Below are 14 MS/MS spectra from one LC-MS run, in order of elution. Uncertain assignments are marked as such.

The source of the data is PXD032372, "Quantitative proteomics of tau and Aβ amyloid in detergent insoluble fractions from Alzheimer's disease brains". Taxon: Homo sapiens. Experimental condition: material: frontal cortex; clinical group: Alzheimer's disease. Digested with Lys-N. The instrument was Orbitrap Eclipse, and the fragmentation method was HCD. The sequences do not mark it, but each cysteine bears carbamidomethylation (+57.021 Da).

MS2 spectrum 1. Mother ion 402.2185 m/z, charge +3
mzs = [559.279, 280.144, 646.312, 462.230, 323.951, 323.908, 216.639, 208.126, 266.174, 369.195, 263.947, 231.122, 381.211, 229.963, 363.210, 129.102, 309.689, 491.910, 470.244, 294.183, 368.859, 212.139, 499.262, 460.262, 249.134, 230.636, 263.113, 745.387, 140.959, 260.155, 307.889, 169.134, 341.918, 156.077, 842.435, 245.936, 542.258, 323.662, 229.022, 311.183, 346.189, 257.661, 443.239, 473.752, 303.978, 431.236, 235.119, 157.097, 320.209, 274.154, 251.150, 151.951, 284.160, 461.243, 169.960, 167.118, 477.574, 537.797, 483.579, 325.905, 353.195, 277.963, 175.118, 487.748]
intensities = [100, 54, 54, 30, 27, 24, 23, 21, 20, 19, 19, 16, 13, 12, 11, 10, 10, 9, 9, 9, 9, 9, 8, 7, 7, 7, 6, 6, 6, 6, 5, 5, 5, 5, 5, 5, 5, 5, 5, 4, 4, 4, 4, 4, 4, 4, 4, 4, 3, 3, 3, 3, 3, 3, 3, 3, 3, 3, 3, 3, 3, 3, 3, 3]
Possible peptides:
1. KHPPVSPGRTE: 99%
Calculated mass: 1203.6360 Da; Stretches of unproven order: K1-H2, G8-E11
Explained peaks: 462.230 [y4] | 559.279 [y5] | 280.144 [y5^2] | 646.312 [y6] | 323.662 [y6^2] | 745.387 [y7] | 842.435 [y8] | 470.244 [y9^2] | 363.210 [b3] | 460.262 [b4] | 230.636 [b4^2] | 542.258 [y5-NH3] | 461.243 [y9-H2O^2] | 249.134 [b2-NH3] | 346.189 [b3-NH3] | 443.239 [b4-NH3] | 235.119 [internal HP] | 284.160 [internal PVS] | 311.183 [internal PGR] | 381.211 [internal PPVS] | 431.236 [internal HPPV]

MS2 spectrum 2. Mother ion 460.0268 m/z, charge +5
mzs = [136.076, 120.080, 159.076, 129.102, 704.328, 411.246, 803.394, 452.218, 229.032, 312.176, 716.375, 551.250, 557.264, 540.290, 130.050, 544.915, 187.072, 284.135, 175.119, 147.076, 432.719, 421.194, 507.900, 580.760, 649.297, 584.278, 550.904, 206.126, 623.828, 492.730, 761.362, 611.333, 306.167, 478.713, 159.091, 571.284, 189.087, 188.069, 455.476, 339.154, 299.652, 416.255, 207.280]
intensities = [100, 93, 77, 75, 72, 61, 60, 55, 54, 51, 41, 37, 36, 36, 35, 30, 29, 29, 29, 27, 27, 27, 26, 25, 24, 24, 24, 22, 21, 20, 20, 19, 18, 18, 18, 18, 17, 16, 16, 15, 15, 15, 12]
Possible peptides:
1. KRFPGYDSESKEFNAEVHR: 90%
Calculated mass: 2295.1032 Da; Stretches of unproven order: K1-D7, S8-S10, K11-N14
Explained peaks: 175.119 [y1] | 312.176 [y2] | 411.246 [y3] | 206.126 [y3^2] | 540.290 [y4] | 611.333 [y5] | 306.167 [y5^2] | 432.719 [b7^2] | 584.278 [b10^2] | 492.730 [y8-NH3^2] | 704.328 [b12-NH3^2] | 120.080 [imm(F)] | 136.076 [imm(Y)]

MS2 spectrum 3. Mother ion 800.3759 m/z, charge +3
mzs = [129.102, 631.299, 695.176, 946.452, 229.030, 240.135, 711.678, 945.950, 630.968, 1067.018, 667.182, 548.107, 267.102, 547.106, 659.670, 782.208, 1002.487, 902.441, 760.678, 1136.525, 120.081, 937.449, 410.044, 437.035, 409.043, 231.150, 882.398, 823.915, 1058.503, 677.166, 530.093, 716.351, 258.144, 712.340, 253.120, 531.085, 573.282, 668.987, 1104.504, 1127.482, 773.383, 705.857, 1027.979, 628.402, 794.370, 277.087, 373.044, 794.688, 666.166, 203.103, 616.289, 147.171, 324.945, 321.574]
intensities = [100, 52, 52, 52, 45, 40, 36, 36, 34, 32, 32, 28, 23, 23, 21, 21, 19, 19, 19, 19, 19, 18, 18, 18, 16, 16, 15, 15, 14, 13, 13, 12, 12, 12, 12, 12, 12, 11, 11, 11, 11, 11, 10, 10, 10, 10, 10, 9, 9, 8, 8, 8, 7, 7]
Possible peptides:
1. KSELDTIDSQHRVHEDIEM[Oxidation]T: 90%
Calculated mass: 2398.1071 Da; Stretches of unproven order: K1-E3, L4-D5, T6-D8, S9-R12, V13-H14, E15-D16, M19-T20
Explained peaks: 267.102 [y2] | 1027.979 [y17^2] | 573.282 [b5] | 902.441 [b8] | 705.857 [b12^2] | 823.915 [b14^2] | 945.950 [b16^2] | 1002.487 [b17^2] | 1067.018 [b18^2] | 203.103 [y2-CH4SO] | 1127.482 [y19-NH3^2] | 937.449 [b16-NH3^2] | 1058.503 [b18-NH3^2] | 794.370 [p-H2O^3] | 794.688 [p-NH3^3] | 946.452 [b16^2 iso1]

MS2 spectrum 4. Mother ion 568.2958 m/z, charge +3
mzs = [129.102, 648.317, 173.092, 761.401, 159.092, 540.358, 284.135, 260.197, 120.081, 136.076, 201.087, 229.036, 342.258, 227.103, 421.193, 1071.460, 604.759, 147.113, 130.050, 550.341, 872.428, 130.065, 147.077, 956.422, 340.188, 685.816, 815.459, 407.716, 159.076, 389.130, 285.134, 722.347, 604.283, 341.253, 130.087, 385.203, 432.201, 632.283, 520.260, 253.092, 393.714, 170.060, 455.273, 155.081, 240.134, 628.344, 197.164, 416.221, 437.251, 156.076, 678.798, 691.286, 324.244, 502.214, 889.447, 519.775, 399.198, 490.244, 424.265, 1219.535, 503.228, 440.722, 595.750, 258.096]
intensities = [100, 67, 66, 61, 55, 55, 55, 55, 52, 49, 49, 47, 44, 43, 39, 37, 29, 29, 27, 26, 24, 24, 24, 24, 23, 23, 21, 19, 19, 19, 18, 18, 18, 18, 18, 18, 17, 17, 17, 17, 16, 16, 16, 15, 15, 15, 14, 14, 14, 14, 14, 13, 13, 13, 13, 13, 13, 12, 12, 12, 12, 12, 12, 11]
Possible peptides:
1. KEKNQWQLSADDLK: 99%
Calculated mass: 1701.8686 Da; Stretches of unproven order: K1-Q5, S9-A10
Explained peaks: 147.113 [y1] | 260.197 [y2] | 490.244 [y4] | 648.317 [y6] | 761.401 [y7] | 889.447 [y8] | 628.344 [b5] | 407.716 [b6^2] | 722.347 [b12^2] | 129.102 [y1-H2O] | 130.087 [y1-NH3] | 872.428 [y8-NH3] | 240.134 [b2-H2O] | 399.198 [b6-NH3^2] | 519.775 [b8-NH3^2] | 389.130 [internal SADD] | 159.092 [imm(W)]

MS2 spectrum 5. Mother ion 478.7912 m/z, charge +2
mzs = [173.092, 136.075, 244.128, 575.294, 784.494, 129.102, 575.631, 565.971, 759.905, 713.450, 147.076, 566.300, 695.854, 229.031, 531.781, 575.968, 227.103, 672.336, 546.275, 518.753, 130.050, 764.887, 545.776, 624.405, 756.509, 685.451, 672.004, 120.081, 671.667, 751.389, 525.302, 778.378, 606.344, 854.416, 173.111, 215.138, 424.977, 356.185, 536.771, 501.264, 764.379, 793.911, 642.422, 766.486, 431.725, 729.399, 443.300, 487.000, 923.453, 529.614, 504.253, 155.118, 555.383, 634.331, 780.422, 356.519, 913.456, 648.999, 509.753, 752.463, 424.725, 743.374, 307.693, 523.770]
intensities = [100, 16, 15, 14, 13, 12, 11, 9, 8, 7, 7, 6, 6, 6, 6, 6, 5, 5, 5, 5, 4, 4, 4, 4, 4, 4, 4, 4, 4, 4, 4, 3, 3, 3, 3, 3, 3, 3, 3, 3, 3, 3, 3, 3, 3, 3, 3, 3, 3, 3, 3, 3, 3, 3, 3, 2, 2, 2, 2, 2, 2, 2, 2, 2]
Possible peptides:
1. KITLVSAAPG: 99%
Calculated mass: 955.5702 Da; Stretches of unproven order: K1-L4, P9-G10
Explained peaks: 173.092 [y2] | 244.128 [y3] | 501.264 [y6] | 555.383 [b5] | 642.422 [b6] | 713.450 [b7] | 784.494 [b8] | 624.405 [b6-H2O] | 766.486 [b8-H2O]

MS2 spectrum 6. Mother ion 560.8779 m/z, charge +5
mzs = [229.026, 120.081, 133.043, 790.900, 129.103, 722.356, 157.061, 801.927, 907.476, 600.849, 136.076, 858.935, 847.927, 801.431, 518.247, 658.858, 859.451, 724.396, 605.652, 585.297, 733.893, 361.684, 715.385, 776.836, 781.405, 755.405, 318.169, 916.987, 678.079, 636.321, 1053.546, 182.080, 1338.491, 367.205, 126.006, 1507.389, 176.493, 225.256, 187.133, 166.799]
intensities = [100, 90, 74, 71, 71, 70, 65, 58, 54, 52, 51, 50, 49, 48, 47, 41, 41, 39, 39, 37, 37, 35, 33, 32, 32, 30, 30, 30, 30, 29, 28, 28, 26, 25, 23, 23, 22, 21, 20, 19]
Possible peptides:
1. KHTGPNSPDTANDGFVRLRGLPFGCS: 60%
Explained peaks: 790.900 [y14^2] | 847.927 [y15^2] | 367.205 [b3] | 318.169 [b6^2] | 722.356 [b7] | 361.684 [b7^2] | 518.247 [b10^2] | 724.396 [y13-H2O^2] | 120.081 [imm(F)] | 133.043 [imm(C(cam))]

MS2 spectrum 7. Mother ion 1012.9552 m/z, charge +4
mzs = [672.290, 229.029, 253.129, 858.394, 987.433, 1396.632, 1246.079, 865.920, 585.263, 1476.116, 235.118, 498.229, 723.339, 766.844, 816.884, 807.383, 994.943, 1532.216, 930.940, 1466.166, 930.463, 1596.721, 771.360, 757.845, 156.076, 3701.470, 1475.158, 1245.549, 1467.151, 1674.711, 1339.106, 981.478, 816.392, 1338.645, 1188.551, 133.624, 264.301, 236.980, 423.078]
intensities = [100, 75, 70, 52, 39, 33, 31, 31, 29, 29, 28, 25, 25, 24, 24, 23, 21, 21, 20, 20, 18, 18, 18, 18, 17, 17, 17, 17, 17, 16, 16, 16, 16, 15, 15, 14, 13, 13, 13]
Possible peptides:
1. KDFSRSSSSASSFASVVEETEGVDGEDTGLESVSSSGTPH: 90%
Calculated mass: 4047.7941 Da; Stretches of unproven order: K1-A14, E18-V23, G25-G29, S36-T38
Explained peaks: 156.076 [y1] | 253.129 [y2] | 498.229 [y5] | 585.263 [y6] | 672.290 [y7] | 771.360 [y8] | 858.394 [y9] | 987.433 [y10] | 1674.711 [y17] | 723.339 [b14^2] | 766.844 [b15^2] | 816.392 [b16^2] | 865.920 [b17^2] | 1245.549 [b24^2] | 1475.158 [b29^2] | 235.118 [y2-H2O] | 757.845 [b15-H2O^2] | 807.383 [b16-H2O^2]

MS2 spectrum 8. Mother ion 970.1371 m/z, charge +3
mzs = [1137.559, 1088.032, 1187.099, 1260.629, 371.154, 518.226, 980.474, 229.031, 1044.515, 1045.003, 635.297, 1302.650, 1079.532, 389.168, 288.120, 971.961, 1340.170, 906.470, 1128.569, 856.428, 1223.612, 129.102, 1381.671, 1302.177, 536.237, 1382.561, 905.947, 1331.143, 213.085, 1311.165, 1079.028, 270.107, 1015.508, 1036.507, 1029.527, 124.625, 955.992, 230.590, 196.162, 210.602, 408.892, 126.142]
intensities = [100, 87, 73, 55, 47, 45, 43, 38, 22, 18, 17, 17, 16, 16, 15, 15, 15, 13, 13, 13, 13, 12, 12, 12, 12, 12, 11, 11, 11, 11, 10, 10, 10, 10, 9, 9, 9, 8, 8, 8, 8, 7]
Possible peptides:
1. [Acetyl]-STGTFVVSQPLNYRGGARVEPADASGTE: 90%
Calculated mass: 2907.3999 Da; Stretches of unproven order: S1-G3, P10-E28
Explained peaks: 980.474 [y19^2] | 1044.515 [y20^2] | 1088.032 [y21^2] | 1137.559 [y22^2] | 1187.099 [y23^2] | 1260.629 [y24^2] | 1311.165 [y25^2] | 288.120 [b3] | 389.168 [b4] | 536.237 [b5] | 635.297 [b6] | 971.961 [y19-NH3^2] | 1079.028 [y21-H2O^2] | 1128.569 [y22-H2O^2] | 1302.650 [y25-NH3^2] | 1331.143 [y26-NH3^2] | 1381.671 [y27-NH3^2] | 213.085 [b2-H2O] | 270.107 [b3-H2O] | 371.154 [b4-H2O] | 518.226 [b5-H2O] | 1079.532 [y21-H2O^2 iso1]

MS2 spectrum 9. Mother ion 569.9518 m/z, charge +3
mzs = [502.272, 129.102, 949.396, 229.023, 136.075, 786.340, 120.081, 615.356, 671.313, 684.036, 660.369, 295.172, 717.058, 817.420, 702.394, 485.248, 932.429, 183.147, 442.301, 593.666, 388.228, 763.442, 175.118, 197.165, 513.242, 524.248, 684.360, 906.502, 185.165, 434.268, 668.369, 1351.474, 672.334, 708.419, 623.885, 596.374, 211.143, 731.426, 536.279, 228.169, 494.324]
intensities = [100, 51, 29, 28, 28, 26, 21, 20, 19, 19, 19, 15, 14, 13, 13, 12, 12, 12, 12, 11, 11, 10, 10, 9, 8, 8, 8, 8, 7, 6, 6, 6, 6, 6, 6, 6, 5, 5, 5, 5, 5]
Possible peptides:
1. KTLVM[Oxidation]AVYDFDRFS: 99%
Calculated mass: 1706.8338 Da; Stretches of unproven order: K1-V4, D11-S14
Explained peaks: 524.248 [y4] | 671.313 [y5] | 786.340 [y6] | 949.396 [y7] | 442.301 [b4] | 295.172 [b5^2] | 660.369 [b6] | 596.374 [b6-CH4SO] | 120.081 [imm(F)] | 136.075 [imm(Y)]

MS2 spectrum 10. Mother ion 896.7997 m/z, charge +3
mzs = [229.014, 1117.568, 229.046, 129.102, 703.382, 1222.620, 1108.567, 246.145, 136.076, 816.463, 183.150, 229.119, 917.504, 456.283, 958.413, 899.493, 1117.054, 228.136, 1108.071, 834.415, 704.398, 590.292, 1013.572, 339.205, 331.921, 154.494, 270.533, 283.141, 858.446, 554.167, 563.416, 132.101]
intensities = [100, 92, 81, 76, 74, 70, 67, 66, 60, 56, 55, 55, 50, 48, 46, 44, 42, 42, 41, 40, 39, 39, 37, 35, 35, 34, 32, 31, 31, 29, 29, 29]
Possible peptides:
1. KENFAILTIDGDEASAVRTNSPLQV: 90%
Calculated mass: 2687.3766 Da; Stretches of unproven order: K1-A5, I9-A16, V17-S21, P22-L23, Q24-V25
Explained peaks: 246.145 [y2] | 456.283 [y4] | 1013.572 [y9] | 590.292 [b5] | 703.382 [b6] | 816.463 [b7] | 917.504 [b8] | 1117.054 [b21^2] | 228.136 [y2-H2O] | 229.119 [y2-NH3] | 899.493 [b8-H2O] | 339.205 [internal PLQ]

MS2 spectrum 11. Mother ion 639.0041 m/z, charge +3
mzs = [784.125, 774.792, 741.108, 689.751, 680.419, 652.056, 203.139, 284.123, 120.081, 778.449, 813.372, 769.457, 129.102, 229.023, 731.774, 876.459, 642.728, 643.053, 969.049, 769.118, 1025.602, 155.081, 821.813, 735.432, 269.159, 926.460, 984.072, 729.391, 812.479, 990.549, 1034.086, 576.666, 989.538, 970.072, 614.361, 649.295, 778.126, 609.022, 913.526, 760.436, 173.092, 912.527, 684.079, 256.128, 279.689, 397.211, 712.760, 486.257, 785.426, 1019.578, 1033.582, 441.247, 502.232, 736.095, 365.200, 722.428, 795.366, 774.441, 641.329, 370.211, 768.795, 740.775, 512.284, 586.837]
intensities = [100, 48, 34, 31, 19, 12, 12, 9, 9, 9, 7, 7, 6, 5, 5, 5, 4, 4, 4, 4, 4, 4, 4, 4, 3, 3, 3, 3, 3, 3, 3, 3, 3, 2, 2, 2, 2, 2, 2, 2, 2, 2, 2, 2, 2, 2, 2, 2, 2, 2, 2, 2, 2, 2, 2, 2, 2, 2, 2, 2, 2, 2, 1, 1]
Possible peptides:
1. KVPEFQFLIGDEAATHL: 90%
Calculated mass: 1913.9887 Da; Stretches of unproven order: K1-Q6, G10-D11, H16-L17
Explained peaks: 269.159 [y2] | 370.211 [y3] | 441.247 [y4] | 512.284 [y5] | 641.329 [y6] | 813.372 [y8] | 926.460 [y9] | 729.391 [b6] | 365.200 [b6^2] | 876.459 [b7] | 989.538 [b8] | 795.366 [y8-H2O] | 120.081 [imm(F)] | 990.549 [b8 iso1]

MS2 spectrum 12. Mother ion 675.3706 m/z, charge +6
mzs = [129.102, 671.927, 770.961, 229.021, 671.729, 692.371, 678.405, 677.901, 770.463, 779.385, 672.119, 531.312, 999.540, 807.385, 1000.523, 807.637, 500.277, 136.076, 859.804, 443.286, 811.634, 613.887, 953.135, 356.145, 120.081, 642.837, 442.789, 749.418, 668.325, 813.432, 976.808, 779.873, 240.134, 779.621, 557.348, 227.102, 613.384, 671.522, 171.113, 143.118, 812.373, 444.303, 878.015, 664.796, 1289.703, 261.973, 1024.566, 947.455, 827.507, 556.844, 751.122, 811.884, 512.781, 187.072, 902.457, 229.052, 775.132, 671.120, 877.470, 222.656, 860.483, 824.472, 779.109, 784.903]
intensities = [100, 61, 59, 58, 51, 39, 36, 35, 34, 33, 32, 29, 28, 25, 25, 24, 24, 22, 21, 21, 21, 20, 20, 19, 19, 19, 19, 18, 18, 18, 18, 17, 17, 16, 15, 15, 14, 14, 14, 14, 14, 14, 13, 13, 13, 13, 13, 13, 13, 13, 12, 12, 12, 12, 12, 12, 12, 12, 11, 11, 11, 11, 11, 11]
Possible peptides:
1. KAGPHKEIYPYVIQELRPTLNELGISTPEELGLDKV: 60%
Explained peaks: 531.312 [y5] | 999.540 [y9] | 500.277 [y9^2] | 1024.566 [b9] | 512.781 [b9^2] | 642.837 [b11^2] | 692.371 [b12^2] | 877.470 [b15^2] | 859.804 [b22^3] | 240.134 [b3-NH3] | 120.081 [b3-H2O^2] | 136.076 [imm(Y)]

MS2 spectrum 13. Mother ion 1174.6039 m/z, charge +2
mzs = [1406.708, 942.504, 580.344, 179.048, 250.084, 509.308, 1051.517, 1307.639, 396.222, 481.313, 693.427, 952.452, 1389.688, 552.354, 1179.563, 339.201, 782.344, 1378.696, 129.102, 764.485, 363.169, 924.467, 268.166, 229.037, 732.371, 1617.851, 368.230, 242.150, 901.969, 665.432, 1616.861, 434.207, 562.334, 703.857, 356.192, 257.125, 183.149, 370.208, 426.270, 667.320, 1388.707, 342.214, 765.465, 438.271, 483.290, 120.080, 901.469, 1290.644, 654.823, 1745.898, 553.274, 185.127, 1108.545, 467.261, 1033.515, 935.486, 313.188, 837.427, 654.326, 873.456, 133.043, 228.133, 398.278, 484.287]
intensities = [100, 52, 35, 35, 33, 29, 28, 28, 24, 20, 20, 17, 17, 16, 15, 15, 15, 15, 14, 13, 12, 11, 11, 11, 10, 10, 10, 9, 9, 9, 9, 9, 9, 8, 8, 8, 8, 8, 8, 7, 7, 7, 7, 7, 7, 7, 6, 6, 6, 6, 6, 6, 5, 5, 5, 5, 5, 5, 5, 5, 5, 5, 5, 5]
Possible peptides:
1. KNVDCVLLARHGRQHTIM[Oxidation]PS: 60%
Explained peaks: 1179.563 [y10] | 1406.708 [y12] | 703.857 [y12^2] | 342.214 [b3] | 942.504 [b8] | 1388.707 [y12-H2O] | 1389.688 [y12-NH3] | 133.043 [imm(C(cam))]

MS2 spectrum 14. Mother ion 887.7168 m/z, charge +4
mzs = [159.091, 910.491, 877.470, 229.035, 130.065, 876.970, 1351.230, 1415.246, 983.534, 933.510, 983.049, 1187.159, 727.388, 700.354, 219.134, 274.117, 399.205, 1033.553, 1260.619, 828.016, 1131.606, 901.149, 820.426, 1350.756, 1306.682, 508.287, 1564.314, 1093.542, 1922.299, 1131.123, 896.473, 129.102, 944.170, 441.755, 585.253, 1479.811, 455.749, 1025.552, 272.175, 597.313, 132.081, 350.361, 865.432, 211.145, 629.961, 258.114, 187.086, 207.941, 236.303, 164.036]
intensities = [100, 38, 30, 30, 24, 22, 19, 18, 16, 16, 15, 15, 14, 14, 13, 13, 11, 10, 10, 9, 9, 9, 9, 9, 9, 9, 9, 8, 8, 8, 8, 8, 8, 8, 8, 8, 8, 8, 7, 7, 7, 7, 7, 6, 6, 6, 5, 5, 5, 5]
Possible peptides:
1. KAKGGEEPLPEGLFWLLVTGHIPTEEQVSWLS: 90%
Calculated mass: 3546.8399 Da; Stretches of unproven order: K1-E7, P10-G12, G20-I22, P23-E26, Q27-W30, L31-S32
Explained peaks: 219.134 [y2] | 700.354 [b7] | 399.205 [b8^2] | 910.491 [b9] | 455.749 [b9^2] | 597.313 [b12^2] | 1306.682 [b13] | 727.388 [b14^2] | 820.426 [b15^2] | 876.970 [b16^2] | 933.510 [b17^2] | 983.049 [b18^2] | 1033.553 [b19^2] | 1187.159 [b22^2] | 1415.246 [b26^2] | 211.145 [internal PL] | 274.117 [internal SW] | 585.253 [internal PTEEQ] | 159.091 [imm(W)] | 877.470 [b16^2 iso1]